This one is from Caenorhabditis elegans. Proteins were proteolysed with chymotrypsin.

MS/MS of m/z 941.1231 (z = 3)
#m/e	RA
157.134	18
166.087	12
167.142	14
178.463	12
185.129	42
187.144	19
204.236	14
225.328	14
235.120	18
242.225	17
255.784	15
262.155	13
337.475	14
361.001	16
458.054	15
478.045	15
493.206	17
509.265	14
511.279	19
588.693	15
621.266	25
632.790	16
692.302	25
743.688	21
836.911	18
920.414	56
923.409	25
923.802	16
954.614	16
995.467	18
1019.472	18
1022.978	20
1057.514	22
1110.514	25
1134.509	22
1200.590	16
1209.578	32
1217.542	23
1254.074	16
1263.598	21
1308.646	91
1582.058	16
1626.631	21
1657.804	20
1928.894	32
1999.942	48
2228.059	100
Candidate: AIESVHDDKDVVPHEEQALDVDTIF (probable)
Elemental formula: C123H189N31O45; Precursor error: +0.7 ppm; Matched intensity: 44%; Bonds covered: 8 of 24; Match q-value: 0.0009; Organism: Caenorhabditis elegans; Termini: one end was not made by the enzyme; Residues the ladder does not order: A1-I2, E3-D10, P13-Q17, L19-D20, V21-I24
Assigned peaks: y1 = 166.087; b2 = 185.129; b10 = 1110.514; b11 = 1209.578; b12 = 1308.646; b17 = 1928.894; b18 = 1999.942; b20 = 2228.059; b23-NH3^2 = 1263.598; a2 = 157.134; internal PHEE = 493.206; internal PHEEQ = 621.266; internal PHEEQA = 692.302